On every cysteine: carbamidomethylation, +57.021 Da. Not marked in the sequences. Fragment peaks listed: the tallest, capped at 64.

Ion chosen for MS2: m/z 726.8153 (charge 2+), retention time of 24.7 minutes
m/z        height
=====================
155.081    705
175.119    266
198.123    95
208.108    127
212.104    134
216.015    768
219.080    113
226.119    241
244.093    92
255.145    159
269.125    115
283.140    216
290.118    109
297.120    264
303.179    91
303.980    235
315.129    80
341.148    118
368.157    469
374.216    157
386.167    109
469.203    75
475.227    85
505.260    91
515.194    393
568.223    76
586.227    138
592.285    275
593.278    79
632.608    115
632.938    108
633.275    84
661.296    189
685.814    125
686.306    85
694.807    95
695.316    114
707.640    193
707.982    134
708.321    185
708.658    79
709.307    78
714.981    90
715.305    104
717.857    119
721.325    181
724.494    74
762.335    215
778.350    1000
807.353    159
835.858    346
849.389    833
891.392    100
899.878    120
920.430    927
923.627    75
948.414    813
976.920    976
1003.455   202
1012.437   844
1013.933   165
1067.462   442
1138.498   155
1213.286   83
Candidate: EGGAAM(+15.99)AAGESMAQR
Confidence: 0.99
PTMs: oxidation on M6
Theoretical neutral mass: 1451.6133 Da
Error: +1.9 ppm
Bond coverage: 12 of 14
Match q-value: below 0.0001
Protein's organism: Bos taurus
Marked peaks: y1 at 175.119; y2 at 303.179; y3 at 374.216; y4 at 505.260; y5 at 592.285; y6 at 721.325; y7 at 778.350; y8 at 849.389; y9 at 920.430; y10 at 1067.462; y11 at 1138.498; b3 at 244.093; b4 at 315.129; b5 at 386.167; b4-H2O at 297.120; b5-H2O at 368.157; b6-CH4SO at 469.203; b6-H2O at 515.194; b7-H2O at 586.227; int(AAM(+15.99)) at 290.118

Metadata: The sample material stems from Bos taurus. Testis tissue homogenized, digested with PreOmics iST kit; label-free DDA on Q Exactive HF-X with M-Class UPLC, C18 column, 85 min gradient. Sample conditions: material: testes parenchyma. Peptides were produced with trypsin as the protease. Fragmentation | HCD.